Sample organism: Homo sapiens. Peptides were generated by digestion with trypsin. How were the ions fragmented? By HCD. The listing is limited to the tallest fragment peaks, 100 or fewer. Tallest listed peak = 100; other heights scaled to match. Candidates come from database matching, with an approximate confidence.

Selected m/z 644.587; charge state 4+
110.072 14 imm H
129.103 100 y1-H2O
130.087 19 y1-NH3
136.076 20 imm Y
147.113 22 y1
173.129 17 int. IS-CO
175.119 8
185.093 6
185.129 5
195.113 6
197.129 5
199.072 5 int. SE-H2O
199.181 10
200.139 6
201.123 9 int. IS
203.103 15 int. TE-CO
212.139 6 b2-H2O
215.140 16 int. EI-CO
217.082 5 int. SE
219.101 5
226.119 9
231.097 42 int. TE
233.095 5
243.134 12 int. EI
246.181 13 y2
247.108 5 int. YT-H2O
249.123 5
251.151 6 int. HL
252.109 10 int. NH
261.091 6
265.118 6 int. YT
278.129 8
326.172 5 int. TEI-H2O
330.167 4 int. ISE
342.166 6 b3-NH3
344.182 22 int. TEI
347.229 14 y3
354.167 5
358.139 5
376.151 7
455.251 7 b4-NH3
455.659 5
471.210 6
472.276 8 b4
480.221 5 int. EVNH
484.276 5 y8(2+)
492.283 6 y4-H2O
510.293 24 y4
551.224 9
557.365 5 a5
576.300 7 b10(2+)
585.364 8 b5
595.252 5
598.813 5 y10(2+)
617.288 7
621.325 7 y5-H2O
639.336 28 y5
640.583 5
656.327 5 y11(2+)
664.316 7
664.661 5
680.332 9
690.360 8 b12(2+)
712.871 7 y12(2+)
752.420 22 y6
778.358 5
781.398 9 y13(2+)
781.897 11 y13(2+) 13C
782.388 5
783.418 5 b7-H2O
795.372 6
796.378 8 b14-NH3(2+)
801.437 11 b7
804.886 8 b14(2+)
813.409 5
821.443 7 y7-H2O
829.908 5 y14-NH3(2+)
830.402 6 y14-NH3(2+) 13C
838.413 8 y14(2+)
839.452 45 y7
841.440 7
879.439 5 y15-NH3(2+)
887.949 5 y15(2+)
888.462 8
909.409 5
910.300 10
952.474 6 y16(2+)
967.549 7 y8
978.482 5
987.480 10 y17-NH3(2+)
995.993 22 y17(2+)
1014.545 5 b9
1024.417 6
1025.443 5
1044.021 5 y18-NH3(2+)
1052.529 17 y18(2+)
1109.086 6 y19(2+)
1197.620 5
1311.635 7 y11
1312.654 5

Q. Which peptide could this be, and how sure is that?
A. KTEIISEVNHLDNDKSIEYTVK
Confidence in the match: 99%

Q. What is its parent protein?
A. Shugoshin 2 (SGO2, Q562F6), residues 719 to 740.

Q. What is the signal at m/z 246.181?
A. That's y2 at m/z 246.181, in other words the last 2 residues (VK), charge 1+.

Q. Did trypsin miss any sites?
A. Missed cleavage count: 2; located after K1 and K15.

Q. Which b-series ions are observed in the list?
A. b4, b5, b7, b9, b10, b12 and b14.